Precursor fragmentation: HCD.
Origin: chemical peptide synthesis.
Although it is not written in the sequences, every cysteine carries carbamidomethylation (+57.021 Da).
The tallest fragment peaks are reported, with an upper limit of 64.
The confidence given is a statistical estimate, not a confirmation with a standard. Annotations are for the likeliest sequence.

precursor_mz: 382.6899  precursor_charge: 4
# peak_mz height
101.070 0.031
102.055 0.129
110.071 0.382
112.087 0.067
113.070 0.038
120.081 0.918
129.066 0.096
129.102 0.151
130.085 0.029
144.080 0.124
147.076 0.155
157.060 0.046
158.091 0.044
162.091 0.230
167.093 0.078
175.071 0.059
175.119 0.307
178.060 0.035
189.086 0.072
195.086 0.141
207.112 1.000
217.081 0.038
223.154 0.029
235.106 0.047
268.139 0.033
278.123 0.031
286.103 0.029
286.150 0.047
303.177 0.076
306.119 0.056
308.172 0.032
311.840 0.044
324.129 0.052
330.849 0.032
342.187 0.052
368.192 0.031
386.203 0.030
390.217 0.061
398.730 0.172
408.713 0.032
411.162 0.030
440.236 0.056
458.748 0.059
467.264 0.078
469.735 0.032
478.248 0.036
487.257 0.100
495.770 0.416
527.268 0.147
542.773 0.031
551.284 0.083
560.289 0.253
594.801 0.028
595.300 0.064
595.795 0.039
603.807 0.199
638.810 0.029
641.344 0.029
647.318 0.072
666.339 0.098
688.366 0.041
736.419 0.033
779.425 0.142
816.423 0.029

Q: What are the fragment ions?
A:
imm Q 101.07
imm E 102.06
imm H 110.07
imm R-NH3 112.09
imm F 120.08
int SS-CO 147.08
int SS-H2O 157.06
y1-NH3 158.09
int GH-CO 167.09
int SS 175.07
y1 175.12
int SE-CO 189.09
int GH 195.09
a2 207.11
int SE 217.08
b2 235.11
y2-NH3 286.15
y2 303.18
int EGH-H2O 306.12
int GHL 308.17
y7+++ 311.84
int EGH 324.13
y8+++ 330.85
y5++ 342.19
y6-NH3++ 390.22
y6++ 398.73
int SEGH 411.16
y3 440.24
y7-NH3++ 458.75
y7++ 467.26
y8-NH3++ 487.26
y8++ 495.77
y4 527.27
y9-H2O++ 551.28
y9++ 560.29
y10-H2O++ 594.80
y10++ 603.81
y11-NH3++ 638.81
y11++ 647.32
y5-NH3 666.34
y6-NH3 779.43

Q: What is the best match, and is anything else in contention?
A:
1. SFSSEGHLRSHQR [0.99]